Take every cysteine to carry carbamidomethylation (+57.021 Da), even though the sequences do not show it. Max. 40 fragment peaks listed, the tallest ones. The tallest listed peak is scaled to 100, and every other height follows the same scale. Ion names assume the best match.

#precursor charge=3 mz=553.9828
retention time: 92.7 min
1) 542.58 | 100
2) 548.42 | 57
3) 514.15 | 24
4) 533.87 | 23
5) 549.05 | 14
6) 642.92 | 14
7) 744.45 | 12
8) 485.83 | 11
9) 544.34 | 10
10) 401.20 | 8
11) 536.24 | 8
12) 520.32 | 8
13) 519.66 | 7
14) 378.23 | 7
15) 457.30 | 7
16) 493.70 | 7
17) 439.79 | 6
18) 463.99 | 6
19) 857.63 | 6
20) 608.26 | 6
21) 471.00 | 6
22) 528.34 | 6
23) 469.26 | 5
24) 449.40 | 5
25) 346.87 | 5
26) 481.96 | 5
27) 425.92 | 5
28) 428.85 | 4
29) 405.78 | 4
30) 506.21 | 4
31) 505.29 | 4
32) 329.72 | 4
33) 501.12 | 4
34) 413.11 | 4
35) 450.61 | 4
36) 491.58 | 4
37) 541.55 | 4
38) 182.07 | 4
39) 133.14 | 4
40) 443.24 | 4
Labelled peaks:
y3	401.20
y4	514.15
y6	744.45
y7	857.63
y11++	642.92
Interpretation: M[Oxidation]DIALDKITEIILR 0.90
Modified residues: oxidation on M1 | Intensity explained: 15% | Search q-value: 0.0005 | Residues whose order the peaks leave open: M1-I3, A4-K7, T9-E10, I12-R14

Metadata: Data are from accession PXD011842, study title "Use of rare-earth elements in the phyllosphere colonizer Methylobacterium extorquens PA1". Organism of origin: Methylorubrum extorquens PA1. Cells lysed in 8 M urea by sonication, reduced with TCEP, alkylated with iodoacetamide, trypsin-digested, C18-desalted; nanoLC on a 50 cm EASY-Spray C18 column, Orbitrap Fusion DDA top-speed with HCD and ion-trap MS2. The sample: strain: PA1; material: bacterial cells; setting: in planta (Arabidopsis thaliana phyllosphere). The peptides result from digestion with trypsin. The instrument in this experiment was Orbitrap Fusion; ions were fragmented by HCD. Fragment m/z values are accurate only to about 0.5.